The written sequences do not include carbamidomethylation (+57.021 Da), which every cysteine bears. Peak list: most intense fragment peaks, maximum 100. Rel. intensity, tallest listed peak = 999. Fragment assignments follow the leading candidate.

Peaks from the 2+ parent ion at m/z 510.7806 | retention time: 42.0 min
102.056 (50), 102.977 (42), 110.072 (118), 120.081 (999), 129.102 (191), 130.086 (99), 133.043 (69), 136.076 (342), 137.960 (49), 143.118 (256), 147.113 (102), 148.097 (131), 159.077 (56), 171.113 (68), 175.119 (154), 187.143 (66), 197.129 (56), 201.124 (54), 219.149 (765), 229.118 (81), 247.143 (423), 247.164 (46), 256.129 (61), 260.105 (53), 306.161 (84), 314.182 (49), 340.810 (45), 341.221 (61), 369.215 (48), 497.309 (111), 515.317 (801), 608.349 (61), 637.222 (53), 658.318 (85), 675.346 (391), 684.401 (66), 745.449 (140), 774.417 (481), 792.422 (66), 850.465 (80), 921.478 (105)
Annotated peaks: 147.113 is y1+, 515.317 is y5+, 675.346 is y6+, 774.417 is y7+, 921.478 is y8+, 247.143 is b2+, 129.102 is y1-H2O+, 130.086 is y1-NH3+, 201.124 is y4-NH3++, 497.309 is y5-H2O+, 658.318 is y6-NH3+, 219.149 is a2+, 159.077 is int GT, 256.129 is int PGT, 260.105 is int VC, 369.215 is int PGTL, 120.081 is imm. F, 133.043 is imm. C(cam)
Plausible peptides:
- VFVCPGTLK, 99%
Calculated mass: 1019.5474 Da; Error: -0.7 ppm; Explained intensity: 69%; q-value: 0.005; Residues whose order the peaks leave open: P5-L8

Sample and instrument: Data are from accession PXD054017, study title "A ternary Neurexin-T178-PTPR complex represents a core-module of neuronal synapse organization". The study's record names Mus musculus and Rattus norvegicus. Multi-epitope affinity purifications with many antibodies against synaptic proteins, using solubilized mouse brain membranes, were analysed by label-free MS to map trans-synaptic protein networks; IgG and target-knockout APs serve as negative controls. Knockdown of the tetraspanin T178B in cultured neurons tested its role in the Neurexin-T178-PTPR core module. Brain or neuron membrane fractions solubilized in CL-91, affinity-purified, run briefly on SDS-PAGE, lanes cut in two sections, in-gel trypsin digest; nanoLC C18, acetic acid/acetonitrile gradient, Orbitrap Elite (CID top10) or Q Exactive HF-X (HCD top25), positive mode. Proteolysis: trypsin.